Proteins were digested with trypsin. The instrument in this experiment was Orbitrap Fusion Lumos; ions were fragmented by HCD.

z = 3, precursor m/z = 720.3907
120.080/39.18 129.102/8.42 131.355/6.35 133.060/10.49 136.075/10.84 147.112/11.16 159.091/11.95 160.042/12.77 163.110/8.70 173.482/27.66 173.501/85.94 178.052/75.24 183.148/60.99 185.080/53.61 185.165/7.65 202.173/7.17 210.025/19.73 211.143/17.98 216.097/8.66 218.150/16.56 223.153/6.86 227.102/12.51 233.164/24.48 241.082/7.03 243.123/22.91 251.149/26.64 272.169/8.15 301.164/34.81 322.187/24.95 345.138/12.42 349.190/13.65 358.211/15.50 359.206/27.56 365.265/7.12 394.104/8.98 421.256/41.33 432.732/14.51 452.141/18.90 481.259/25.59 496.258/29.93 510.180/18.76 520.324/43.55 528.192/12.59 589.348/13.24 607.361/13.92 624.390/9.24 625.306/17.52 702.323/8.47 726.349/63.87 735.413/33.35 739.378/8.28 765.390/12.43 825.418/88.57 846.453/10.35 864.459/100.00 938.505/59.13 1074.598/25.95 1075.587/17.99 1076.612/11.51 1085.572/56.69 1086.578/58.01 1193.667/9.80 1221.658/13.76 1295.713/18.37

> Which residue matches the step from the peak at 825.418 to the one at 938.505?
The separation is 113.087, consistent with leucine or isoleucine (L/I) at residue mass 113.084.

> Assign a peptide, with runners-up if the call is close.
LHAVVSQEPIFIVTEFMAK
P(correct): 99%

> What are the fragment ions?
120.080 immonium F, 129.102 y1-H2O, 147.112 y1, 183.148 int(PI-CO), 211.143 int(PI), 216.097 int(SQ), 218.150 y2, 223.153 a2, 227.102 int(EP), 251.149 b2, 322.187 b3, 345.138 int(SQE), 349.190 y3, 358.211 int(PIF), 359.206 b7-H2O^2, 421.256 b4, 432.732 b8^2, 481.259 b9^2, 496.258 y4, 520.324 b5, 589.348 b6-H2O, 607.361 b6, 625.306 y5, 726.349 y6, 735.413 b7, 825.418 y7, 846.453 b8-H2O, 864.459 b8, 938.505 y8, 1074.598 b10, 1085.572 y9, 1086.578 y9 M+1, 1193.667 a11, 1221.658 b11, 1295.713 y11